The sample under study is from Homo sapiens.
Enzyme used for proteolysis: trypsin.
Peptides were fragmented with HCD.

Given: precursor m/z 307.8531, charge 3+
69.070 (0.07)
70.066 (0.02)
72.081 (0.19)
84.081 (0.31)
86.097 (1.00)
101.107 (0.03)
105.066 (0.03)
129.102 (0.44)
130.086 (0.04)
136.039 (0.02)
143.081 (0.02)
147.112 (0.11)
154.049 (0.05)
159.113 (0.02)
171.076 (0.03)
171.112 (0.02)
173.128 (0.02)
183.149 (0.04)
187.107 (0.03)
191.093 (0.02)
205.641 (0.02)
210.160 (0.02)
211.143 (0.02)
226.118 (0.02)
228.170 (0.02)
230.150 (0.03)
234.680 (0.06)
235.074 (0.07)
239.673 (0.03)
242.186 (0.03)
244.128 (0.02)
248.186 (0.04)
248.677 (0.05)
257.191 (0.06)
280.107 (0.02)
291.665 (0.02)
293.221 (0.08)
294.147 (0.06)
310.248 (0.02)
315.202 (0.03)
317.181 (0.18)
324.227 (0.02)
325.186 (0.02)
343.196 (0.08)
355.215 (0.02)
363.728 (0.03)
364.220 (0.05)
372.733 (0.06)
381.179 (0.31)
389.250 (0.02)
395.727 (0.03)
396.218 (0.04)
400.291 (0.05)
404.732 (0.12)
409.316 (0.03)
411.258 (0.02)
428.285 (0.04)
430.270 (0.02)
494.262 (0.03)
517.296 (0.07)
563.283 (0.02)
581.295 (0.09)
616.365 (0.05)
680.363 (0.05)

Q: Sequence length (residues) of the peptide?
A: The peptide has 8 residues.

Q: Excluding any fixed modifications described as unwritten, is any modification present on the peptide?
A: Yes - oxidation on M7.

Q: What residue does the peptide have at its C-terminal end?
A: K = lysine.

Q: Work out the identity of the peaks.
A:
| m/z | ion |
|---|---|
| 147.112 | y1 |
| 294.147 | y2 |
| 381.179 | y3 |
| 191.093 | y3^2 |
| 494.262 | y4 |
| 581.295 | y5 |
| 680.363 | y6 |
| 404.732 | y7^2 |
| 242.186 | b2 |
| 428.285 | b4 |
| 129.102 | y1-H2O |
| 130.086 | y1-NH3 |
| 230.150 | y2-CH4SO |
| 317.181 | y3-CH4SO |
| 517.296 | y5-CH4SO |
| 563.283 | y5-H2O |
| 616.365 | y6-CH4SO |
| 372.733 | y7-CH4SO^2 |
| 395.727 | y7-H2O^2 |
| 396.218 | y7-NH3^2 |
| 324.227 | b3-NH3 |
| 411.258 | b4-NH3 |
| 205.641 | b4-H2O^2 |
| 400.291 | a4 |
| 159.113 | VS-CO internal |
| 187.107 | VS internal |
| 228.170 | KV internal |
| 235.074 | SM(ox) internal |
| 315.202 | KVS internal |
| 72.081 | imm(V) |
| 84.081 | imm(K-NH3) |
| 86.097 | imm(L/I) |
| 101.107 | imm(K) |

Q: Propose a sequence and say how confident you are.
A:
1. IKVSLSM(ox)K | high, 99%

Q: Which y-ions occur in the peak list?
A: y1, y2, y3, y4, y5, y6 and y7.